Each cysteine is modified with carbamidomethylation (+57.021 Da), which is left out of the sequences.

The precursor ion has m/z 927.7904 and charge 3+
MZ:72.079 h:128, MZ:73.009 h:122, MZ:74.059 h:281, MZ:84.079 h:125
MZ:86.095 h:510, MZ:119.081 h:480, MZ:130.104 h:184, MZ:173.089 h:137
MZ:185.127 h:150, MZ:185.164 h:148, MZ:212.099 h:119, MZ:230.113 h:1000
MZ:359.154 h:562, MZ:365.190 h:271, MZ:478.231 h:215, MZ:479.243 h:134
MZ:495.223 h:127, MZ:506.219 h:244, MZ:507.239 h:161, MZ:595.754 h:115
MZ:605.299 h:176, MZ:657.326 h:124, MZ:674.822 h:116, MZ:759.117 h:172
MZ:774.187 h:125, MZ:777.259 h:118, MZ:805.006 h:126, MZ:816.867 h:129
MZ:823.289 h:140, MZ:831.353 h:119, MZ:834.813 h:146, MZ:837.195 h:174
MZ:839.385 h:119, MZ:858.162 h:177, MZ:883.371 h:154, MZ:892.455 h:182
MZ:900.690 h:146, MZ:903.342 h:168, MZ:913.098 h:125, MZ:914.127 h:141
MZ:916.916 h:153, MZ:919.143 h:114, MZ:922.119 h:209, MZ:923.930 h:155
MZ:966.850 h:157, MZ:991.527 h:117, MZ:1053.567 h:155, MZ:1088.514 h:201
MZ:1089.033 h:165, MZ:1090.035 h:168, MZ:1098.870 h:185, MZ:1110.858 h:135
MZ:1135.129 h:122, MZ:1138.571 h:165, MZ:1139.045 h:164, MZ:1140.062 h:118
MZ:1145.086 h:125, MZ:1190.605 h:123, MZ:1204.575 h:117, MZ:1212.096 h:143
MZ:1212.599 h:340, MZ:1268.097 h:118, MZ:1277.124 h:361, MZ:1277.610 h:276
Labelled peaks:
b2 230.113
b3 359.154
imm(L/I) 86.095
y20^2 M+1 1212.599
y1^2 74.059
y3 365.190
b4 506.219
a4 478.231
prec-17^3 922.119
y7 892.455
b5 605.299
y18^2 1089.033
y19^2 1138.571
y20^2 1212.096
imm(V) 72.079
b7-18 831.353
b14^2 839.385
b2-18 212.099
y21-17^2 1268.097
y8 991.527
Rank 1: TQEFVDELDDKLDEIVNK[+43.0058]LESMK 30%; alternatively TQEFVDELDDKLDEIVNKLESMK[+43.0058] 5%
Observed mass: 2780.349 Da

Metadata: The sample was taken from Haloferax mediterranei ATCC 33500. The sample: strain: R-4 (ATCC 33500); material: membrane fraction (detergent micelles); genotype: wild type; treatment: anaerobic with 50 mM nitrate (denitrifying); time: 6 days anaerobic incubation; medium: 20% salt water with 0.5% yeast extract; extract: Triton X-100 solubilised membrane proteins; method: reversed-phase peptide LC, positive ESI QTOF, Auto MS/MS. The proteins had been digested by trypsin. Fragment ions were generated by CID.